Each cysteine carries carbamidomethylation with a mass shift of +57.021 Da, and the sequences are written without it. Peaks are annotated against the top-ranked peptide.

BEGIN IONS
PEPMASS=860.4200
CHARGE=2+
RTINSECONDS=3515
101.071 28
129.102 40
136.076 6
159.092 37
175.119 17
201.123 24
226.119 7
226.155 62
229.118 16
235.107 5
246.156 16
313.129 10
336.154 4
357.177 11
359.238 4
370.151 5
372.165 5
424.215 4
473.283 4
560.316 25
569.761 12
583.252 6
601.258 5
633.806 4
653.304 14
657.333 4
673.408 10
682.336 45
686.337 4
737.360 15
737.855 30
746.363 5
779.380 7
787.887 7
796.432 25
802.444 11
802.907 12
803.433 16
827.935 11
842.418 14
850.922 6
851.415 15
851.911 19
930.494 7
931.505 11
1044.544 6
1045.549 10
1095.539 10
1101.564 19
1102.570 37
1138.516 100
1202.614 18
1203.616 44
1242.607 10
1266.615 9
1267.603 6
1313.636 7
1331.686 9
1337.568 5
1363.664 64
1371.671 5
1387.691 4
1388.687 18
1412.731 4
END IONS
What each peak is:
immonium Q: 101.071
immonium Y: 136.076
immonium W: 159.092
y1: 175.119
a2: 201.123
internal QP: 226.119
internal PK: 226.155
b2: 229.118
b3: 357.177
y9^2: 569.761
y10^2: 633.806
y4: 653.304
y11^2: 682.336
y12-H2O^2: 737.360
y12-NH3^2: 737.855
y12^2: 746.363
y13^2: 802.907
prec-H2O^2: 851.415
prec-NH3^2: 851.911
y9: 1138.516
y10: 1266.615
y11: 1363.664
Potential peptides:
1) DIQPKPTTADEWYR, 0.99
Modifications: none
Monoisotopic mass: 1718.8264 Da
Bond coverage: 7 of 13
From protein: site-specific DNA-methyltransferase (adenine-specific) (DWX27_01965, A0A412PJZ8)
Location: 813-826
Organism: Bacteroides intestinalis
Precursor neutral mass: 1718.825 Da
Residues the ladder does not order: P6-D10, E11-Y13
Further peaks fit a co-eluting peptide: GSWGQTGNQEISNIAR/2 at m/z 859.42, with y2 246.156, y3 359.238, y4 473.283, y5 560.316, y7 802.444, y8 930.494, y9 1044.544, y10 1101.564, y11 1202.614, y13 1387.691

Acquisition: The study asks how gut Bacteroides and Parabacteroides hosts adapt to persistent phage infection (crAss-like and other phages), allowing phage and host to coexist. Four phage-host pairs were serially co-cultured with phage, or without phage as controls, for 5 days in FAB medium, with 4 biological replicates each. Cell pellets and culture supernatants were collected at mid-log phase on day 5 for proteomics. Protein digestion was performed with trypsin. The spectra come from Orbitrap Exploris 480, and fragmentation was by HCD.